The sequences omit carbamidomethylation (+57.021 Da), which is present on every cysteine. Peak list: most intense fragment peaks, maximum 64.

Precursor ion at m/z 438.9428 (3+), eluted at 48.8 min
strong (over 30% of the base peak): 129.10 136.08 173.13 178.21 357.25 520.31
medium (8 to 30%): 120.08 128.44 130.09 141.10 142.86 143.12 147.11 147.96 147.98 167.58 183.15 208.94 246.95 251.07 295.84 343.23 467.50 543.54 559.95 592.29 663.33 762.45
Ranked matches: {"KTIPIK[GG]YPLK": 0.99}
Formula: C63H107N15O15; Monoisotopic mass: 1313.8071 Da; Precursor mass error: -0.4 ppm; Cleavages seen: 5 of 9; Source protein: Isoleucine--tRNA ligase, cytoplasmic (IARS1, P41252); Position in protein: 839-848; Taxon: Homo sapiens; Residues the ladder does not order: K1-I3, P4-I5, P8-L9
Identified fragments:
y1-H2O 129.10
y1-NH3 130.09
imm. Y 136.08
y1 147.11
b3 343.23
y3 357.25
y4 520.31
y5 762.45

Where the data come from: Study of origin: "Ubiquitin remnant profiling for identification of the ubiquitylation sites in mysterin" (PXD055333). Sample species: Homo sapiens. Sample details: strain: HEK293T; material: cells; genotype: mysterin RING finger mutant (H4014N) overexpression; extract: K-ε-GG ubiquitin remnant peptide enrichment. Proteins were digested with trypsin. Precursors were fragmented using HCD; instrument: Orbitrap Fusion Lumos.